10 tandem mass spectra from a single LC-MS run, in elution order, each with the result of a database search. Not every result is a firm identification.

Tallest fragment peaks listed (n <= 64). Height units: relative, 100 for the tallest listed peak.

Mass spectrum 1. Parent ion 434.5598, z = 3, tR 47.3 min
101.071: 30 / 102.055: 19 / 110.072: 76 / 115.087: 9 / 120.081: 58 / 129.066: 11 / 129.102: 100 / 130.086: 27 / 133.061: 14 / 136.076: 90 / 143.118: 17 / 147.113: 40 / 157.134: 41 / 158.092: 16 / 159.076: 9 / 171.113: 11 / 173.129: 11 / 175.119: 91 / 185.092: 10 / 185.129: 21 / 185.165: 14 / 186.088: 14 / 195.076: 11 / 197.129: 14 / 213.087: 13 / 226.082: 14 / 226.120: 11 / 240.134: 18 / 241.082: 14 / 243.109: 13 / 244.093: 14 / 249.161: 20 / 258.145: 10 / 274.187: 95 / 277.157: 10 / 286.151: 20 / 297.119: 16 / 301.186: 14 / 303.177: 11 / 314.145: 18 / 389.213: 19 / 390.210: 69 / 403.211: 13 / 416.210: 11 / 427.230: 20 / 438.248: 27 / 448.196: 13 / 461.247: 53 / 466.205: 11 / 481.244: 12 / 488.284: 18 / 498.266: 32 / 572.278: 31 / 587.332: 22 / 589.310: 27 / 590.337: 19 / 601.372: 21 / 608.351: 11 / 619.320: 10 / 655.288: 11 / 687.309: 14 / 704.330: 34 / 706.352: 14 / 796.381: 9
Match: ALQNAVDQASQR selected as M+1 (high)
Modifications: none
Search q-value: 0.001
Labelled peaks: Q immonium = 101.071, a2 = 157.134, y1-NH3 = 158.092, y1 = 175.119, b2 = 185.129, y2-NH3 = 286.151, y2 = 303.177, int QNA = 314.145, y3 = 390.210, b4 = 427.230, y4 = 461.247, b5-NH3 = 481.244, b5 = 498.266, y5-NH3 = 572.278, y5 = 589.310, y6-NH3 = 687.309, y6 = 704.330

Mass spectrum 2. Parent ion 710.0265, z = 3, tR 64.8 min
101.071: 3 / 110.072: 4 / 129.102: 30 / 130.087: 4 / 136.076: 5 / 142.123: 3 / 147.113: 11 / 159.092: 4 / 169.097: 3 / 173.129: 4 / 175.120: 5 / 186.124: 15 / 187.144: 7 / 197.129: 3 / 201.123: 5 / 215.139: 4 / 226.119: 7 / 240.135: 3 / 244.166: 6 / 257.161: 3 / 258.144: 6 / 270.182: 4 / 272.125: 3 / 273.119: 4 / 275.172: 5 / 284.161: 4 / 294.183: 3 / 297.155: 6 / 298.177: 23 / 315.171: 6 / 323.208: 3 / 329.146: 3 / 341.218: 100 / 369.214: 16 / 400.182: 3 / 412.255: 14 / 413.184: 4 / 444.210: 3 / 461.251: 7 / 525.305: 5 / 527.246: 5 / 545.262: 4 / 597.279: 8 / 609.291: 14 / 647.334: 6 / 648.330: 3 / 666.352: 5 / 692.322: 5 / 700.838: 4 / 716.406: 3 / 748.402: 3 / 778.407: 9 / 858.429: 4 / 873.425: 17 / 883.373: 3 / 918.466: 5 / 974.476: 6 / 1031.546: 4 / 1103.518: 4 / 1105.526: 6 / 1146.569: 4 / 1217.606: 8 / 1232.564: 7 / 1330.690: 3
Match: LTENNPQIADLSDTNRPTK selected as M+1 (medium); LTEN[Deamidated]NPQIADLSDTNRPTK (very low)
A deamidated peptide is hard to tell from a heavier isotope of the unmodified one.
Labelled peaks (best match): Q immonium = 101.071, y1-H2O = 129.102, y1-NH3 = 130.087, y1 = 147.113, a2 = 187.144, b2-H2O = 197.129, b2 = 215.139, y6 = 716.406, y14++ = 778.407, y8 = 918.466, y9 = 1031.546, y10 = 1146.569, y11 = 1217.606, y12 = 1330.690

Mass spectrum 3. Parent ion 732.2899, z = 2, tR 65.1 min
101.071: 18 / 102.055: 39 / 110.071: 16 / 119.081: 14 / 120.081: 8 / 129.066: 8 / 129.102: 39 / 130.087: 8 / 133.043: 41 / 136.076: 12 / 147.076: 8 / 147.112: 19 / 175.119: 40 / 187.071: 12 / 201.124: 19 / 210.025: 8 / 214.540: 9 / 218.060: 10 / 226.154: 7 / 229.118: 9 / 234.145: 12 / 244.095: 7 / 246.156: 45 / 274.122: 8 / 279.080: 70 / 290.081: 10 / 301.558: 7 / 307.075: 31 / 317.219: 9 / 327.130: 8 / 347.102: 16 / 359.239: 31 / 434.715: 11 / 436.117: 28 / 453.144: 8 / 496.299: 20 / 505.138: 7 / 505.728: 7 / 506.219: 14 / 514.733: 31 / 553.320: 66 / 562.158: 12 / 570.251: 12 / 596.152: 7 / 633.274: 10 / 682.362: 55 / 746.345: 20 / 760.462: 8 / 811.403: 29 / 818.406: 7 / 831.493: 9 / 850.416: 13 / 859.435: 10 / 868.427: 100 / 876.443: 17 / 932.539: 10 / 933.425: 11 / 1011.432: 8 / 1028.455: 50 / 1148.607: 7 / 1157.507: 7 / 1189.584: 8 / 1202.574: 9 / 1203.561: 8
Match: C[Pyro-carbamidomethyl]YEC[Carbamidomethyl]GEEGHLAR (medium)
Labelled peaks: E immonium = 102.055, H immonium = 110.071, C(cam) immonium = 133.043, Y immonium = 136.076, y1 = 175.119, int GE = 187.071, int C[Carbamidomethyl]G = 218.060, y2 = 246.156, a2 = 279.080, int EC[Carbamidomethyl] = 290.081, b2 = 307.075, int EC[Carbamidomethyl]G = 347.102, y3 = 359.239, y8++ = 434.715, b3 = 436.117, int YEC[Carbamidomethyl] = 453.144, y4 = 496.299, y9-H2O++ = 505.728, y9-NH3++ = 506.219, y9++ = 514.733, y5 = 553.320, y10-H2O++ = 570.251, b4 = 596.152, y6 = 682.362, y7 = 811.403, y8-H2O = 850.416, y8 = 868.427, y9-NH3 = 1011.432, y9 = 1028.455, y10 = 1157.507

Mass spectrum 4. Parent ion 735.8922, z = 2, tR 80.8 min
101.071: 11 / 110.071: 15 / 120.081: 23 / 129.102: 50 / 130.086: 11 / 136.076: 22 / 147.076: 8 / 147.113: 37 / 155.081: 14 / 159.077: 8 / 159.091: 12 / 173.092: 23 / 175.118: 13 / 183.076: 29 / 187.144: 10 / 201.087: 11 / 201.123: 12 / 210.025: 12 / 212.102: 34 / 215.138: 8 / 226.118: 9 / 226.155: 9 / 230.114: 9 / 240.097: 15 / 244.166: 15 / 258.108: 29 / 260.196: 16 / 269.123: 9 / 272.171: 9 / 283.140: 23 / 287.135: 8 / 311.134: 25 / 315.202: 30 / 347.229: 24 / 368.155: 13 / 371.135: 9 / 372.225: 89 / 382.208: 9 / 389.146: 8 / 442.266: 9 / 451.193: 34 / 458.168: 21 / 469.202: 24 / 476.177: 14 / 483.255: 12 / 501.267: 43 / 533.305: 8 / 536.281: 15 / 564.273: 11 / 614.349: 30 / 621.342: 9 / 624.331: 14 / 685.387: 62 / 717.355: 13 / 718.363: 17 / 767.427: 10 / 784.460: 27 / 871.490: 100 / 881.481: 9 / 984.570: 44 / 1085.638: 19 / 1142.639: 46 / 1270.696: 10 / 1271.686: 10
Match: no peptide assigned

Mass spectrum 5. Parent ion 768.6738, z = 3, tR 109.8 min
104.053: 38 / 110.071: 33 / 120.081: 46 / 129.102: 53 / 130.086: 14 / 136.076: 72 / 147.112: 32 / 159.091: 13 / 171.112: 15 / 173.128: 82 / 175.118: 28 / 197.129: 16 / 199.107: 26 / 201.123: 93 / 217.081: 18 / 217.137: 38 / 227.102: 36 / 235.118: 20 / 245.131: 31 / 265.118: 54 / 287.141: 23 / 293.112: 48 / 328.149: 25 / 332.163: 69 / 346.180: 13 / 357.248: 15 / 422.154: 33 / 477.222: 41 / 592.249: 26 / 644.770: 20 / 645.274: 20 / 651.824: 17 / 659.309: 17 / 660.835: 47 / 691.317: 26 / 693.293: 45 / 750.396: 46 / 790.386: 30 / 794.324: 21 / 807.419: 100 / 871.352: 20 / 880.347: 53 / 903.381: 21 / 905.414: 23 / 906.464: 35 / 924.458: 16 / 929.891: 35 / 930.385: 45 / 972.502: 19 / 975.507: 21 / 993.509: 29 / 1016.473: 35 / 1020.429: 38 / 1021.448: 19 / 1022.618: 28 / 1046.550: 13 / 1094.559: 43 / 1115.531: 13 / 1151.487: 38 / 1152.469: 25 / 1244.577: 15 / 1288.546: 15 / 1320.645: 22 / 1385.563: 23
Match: SLMLVGDDSPHMDDVVDMNGR selected as M+1 (high)
Modifications: none
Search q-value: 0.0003
Labelled peaks: M immonium = 104.053, H immonium = 110.071, a2 = 173.128, y1 = 175.118, b2 = 201.123, b3 = 332.163, y3 = 346.180, y4 = 477.222, y5 = 592.249, y11++ = 644.770, y11++ isotope = 645.274, y6 = 691.317, y12++ = 693.293, y7 = 790.386, y14++ = 794.324, y16-H2O++ = 871.352, y16++ = 880.347, y8 = 905.414, y17++ = 929.891, y17++ isotope = 930.385, y9 = 1020.429, y10 = 1151.487, y11 = 1288.546

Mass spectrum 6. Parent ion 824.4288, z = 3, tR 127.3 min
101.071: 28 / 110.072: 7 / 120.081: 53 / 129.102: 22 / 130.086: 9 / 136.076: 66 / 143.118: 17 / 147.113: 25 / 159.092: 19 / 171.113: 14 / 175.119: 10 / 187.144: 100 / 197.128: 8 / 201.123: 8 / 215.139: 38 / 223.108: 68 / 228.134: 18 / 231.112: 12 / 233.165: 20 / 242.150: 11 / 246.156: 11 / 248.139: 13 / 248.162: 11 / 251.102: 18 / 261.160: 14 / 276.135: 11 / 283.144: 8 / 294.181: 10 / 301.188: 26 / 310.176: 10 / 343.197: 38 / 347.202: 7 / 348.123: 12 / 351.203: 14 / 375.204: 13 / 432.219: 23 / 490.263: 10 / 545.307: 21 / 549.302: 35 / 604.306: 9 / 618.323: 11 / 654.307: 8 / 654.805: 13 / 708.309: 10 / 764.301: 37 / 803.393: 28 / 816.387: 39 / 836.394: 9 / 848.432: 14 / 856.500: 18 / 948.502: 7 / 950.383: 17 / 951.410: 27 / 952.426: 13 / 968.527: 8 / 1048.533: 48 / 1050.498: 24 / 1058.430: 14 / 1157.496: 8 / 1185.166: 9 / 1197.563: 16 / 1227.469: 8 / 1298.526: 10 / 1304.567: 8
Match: GLGFSIAGGIGNQHIPGDDGIFVTK selected as M+1 (fairly high)
Modifications: none
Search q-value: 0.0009
Labelled peaks: Q immonium = 101.071, H immonium = 110.072, F immonium = 120.081, y1-H2O = 129.102, y1-NH3 = 130.086, a2 = 143.118, y1 = 147.113, b2 = 171.113, b3 = 228.134, y2 = 248.162, b4 = 375.204, y10 = 1048.533

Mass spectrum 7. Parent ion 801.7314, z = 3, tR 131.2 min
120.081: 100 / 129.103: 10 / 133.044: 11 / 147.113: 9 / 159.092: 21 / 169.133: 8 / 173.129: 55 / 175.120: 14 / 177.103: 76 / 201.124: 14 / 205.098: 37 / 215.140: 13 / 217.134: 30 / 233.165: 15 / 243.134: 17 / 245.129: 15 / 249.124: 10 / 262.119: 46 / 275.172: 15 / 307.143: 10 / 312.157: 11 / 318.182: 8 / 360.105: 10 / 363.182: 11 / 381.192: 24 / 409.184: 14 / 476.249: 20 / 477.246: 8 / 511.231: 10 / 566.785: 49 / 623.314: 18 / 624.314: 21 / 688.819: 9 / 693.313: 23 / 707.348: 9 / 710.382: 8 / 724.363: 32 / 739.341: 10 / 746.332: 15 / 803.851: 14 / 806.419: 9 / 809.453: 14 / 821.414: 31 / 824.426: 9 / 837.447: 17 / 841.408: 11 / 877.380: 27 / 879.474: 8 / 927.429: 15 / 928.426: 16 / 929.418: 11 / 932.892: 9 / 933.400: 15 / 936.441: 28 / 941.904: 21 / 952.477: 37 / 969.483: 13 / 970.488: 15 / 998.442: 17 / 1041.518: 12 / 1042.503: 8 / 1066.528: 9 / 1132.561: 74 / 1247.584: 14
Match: TGIHTTVVC[Carbamidomethyl]PFFISTGMFEGAK selected as M+3 (fairly high)
Modifications: carbamidomethylation on C9
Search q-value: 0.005
Labelled peaks: F immonium = 120.081, y1-H2O = 129.103, C(cam) immonium = 133.044, y1 = 147.113, y2-NH3 = 201.124, y3 = 275.172, y13-H2O++ = 707.348, b7 = 710.382, y7 = 739.341, b8 = 809.453, y9 = 927.429, y9 isotope = 928.426, b9 = 969.483, b9 isotope = 970.488, b10 = 1066.528

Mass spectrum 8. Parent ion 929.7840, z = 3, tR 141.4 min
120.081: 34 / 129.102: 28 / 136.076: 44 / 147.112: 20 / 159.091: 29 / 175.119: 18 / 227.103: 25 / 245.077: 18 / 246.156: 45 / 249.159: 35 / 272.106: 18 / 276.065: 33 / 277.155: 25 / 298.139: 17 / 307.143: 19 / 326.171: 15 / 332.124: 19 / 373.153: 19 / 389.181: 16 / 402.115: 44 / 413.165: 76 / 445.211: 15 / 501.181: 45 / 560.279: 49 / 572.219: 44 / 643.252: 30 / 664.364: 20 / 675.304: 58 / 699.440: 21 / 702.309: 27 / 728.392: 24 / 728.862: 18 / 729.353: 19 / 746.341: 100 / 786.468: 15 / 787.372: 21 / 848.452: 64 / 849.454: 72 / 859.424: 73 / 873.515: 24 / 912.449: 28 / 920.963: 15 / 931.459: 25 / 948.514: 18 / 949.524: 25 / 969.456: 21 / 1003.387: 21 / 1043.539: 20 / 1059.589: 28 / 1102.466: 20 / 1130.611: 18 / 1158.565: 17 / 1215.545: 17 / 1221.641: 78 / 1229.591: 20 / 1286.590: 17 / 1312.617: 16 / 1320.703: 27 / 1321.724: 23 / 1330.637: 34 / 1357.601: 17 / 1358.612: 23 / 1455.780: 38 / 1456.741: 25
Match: LGPSMTDPIGPYTPEADLALADAQDAR selected as M+2 (high)
Modifications: none
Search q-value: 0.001
Labelled peaks: Y immonium = 136.076, y1 = 175.119, y2 = 246.156, int PEA = 298.139, int DPI = 326.171, int GPSM = 373.153, int PEAD = 413.165, y5 = 560.279, y6 = 675.304, b7 = 702.309, y7 = 746.341, y8 = 859.424, b9 = 912.449, b10 = 969.456, y10 = 1043.539, y11 = 1158.565, b12 = 1229.591, b13-H2O = 1312.617, b13 = 1330.637

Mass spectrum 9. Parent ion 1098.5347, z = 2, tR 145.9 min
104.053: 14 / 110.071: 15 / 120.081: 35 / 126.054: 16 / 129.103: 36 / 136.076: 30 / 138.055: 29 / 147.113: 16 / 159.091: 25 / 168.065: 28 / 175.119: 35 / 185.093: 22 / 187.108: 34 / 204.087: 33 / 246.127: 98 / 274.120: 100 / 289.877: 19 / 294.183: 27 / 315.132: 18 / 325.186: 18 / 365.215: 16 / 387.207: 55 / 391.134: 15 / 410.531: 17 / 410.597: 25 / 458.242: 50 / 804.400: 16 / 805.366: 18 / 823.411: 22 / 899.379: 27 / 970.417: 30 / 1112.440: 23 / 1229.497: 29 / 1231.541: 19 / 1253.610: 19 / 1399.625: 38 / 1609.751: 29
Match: C[Carbamidomethyl]ILAAGPLGIMQAC[Carbamidomethyl]C[Carbamidomethyl]DVAFK selected as M+1 (high)
Modifications: carbamidomethylation on C1, carbamidomethylation on C14 and carbamidomethylation on C15
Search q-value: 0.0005
Labelled peaks: M immonium = 104.053, F immonium = 120.081, y1-H2O = 129.103, y1 = 147.113, a2 = 246.127, b2 = 274.120, y2 = 294.183, int GPLG = 325.186, y3 = 365.215, b3 = 387.207, b4 = 458.242, y14++ = 805.366, y7 = 899.379, y8 = 970.417, y10 = 1229.497, y12 = 1399.625, y14 = 1609.751

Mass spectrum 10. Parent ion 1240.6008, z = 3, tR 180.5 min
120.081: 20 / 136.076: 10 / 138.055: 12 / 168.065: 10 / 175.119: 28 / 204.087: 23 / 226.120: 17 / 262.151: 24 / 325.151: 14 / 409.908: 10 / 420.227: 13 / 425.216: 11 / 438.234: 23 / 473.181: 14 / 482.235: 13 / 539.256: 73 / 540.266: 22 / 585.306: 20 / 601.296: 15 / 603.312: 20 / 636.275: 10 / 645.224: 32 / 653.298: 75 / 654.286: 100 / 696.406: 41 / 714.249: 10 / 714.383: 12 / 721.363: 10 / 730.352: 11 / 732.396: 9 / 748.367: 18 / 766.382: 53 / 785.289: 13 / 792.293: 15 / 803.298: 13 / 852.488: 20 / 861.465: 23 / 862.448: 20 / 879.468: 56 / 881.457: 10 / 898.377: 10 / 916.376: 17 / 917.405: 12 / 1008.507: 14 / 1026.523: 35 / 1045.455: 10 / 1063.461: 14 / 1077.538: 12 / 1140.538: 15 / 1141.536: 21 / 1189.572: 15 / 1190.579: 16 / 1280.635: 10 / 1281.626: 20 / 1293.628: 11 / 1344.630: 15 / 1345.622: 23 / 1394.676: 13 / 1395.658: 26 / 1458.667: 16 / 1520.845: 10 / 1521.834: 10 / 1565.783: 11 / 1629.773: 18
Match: FSGPTLYIFPSC[Carbamidomethyl]QGDSALFGINGFNM[Oxidation]LINGGYSR selected as M+3 (low); FSGPTLYIFPSC[Carbamidomethyl]QGDSALFGIN[Deamidated]GFNM[Oxidation]LINGGYSR selected as M+2 (very low)
A deamidated peptide is hard to tell from a heavier isotope of the unmodified one.
Labelled peaks (best match): F immonium = 120.081, Y immonium = 136.076, y1 = 175.119, y2 = 262.151, y3 = 425.216, int PSC[Carbamidomethyl]Q = 473.181, y4 = 482.235, y5 = 539.256, b6-H2O = 585.306, b6 = 603.312, y6-NH3 = 636.275, int PSC[Carbamidomethyl]QGD = 645.224, y6 = 653.298, b7-H2O = 748.367, b7 = 766.382, b8-H2O = 861.465, y8-NH3 = 862.448, b8 = 879.468, b9-H2O = 1008.507, b9 = 1026.523, y10 = 1140.538, y10 isotope = 1141.536, y12-CH4SO = 1280.635, y12 = 1344.630, y13-CH4SO = 1394.676, y13 = 1458.667

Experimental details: The analysed material came from Dreissena rostriformis bugensis. Cleavage enzyme: trypsin. The experiment used Q Exactive HF-X as its mass spectrometer.